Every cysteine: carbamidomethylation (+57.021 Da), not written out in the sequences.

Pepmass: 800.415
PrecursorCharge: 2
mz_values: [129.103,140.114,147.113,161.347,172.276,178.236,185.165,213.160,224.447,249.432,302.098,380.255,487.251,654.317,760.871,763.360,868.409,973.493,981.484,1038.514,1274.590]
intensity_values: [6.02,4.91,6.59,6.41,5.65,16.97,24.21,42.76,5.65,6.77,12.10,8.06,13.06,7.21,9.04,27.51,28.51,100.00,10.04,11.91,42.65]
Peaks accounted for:
m/z 147.113: y1
m/z 763.360: y8
m/z 973.493: y10
m/z 487.251: y10 2+
m/z 1274.590: y13
m/z 213.160: b2
m/z 129.103: y1-H2O
m/z 185.165: a2
m/z 302.098: internal DGE
Top hit: VLLDGEPIGNTDATGK (strong, 90%)
Molecular formula: C68H114N18O26 | Share of listed intensity explained: 69% | Backbone bonds with an ion: 5 of 15 | Species: Trichoplusia ni | Neutral mass: 1598.815 Da

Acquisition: Species in the dataset: Spodoptera frugiperda and Trichoplusia ni. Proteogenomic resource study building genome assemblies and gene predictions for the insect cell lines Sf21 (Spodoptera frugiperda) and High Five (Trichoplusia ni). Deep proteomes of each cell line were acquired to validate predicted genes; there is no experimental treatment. Sample conditions: strain: High Five; material: cells; extract: tryptic peptides, high pH reversed-phase prefractionated; method: MaxQuant Andromeda peak list, HCD FTMS. Protease for the digest: trypsin. Note that fragments of known charge are reported as if singly charged.